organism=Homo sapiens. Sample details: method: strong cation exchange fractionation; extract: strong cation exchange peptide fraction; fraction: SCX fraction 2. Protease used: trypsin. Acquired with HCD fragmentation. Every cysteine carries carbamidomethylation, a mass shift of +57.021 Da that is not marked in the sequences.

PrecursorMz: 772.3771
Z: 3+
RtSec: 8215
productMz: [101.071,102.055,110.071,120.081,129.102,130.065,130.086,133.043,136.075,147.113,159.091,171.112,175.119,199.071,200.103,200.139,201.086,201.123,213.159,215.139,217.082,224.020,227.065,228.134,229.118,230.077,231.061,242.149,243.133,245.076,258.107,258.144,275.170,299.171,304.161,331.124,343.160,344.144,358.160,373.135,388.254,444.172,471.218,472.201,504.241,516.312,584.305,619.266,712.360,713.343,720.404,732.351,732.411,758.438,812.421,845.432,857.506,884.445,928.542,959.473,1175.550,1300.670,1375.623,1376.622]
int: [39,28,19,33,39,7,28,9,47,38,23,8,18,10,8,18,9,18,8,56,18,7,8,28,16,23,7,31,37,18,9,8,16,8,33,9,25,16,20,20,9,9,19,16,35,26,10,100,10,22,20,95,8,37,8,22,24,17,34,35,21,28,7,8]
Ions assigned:
175.119  y1 +R
304.161  y2 +E
504.241  y4 +AE
619.266  y5 +D
732.351  y6 +L
845.432  y7 +L
959.473  y8 +N
1175.550  y10 +SE
1375.623  y12 +AE
230.077  b2 +ND
343.160  b3 +L
471.218  b4 +Q
584.305  b5 +L
712.360  b6 +Q
299.171  internal VQA
331.124  internal SEN
101.071  imm. Q
102.055  imm. E
1376.622  y12 13C
Peptide call: NDLQLQVQAESENLLDAEER as its M+1 isotope
Posterior probability: 90%
Calculated mass: 2313.1084 Da
Intensity explained: 38%
Cleavages seen: 14 of 19
Taxon: Homo sapiens
Measured neutral mass: 2314.109 Da (M+1 peak)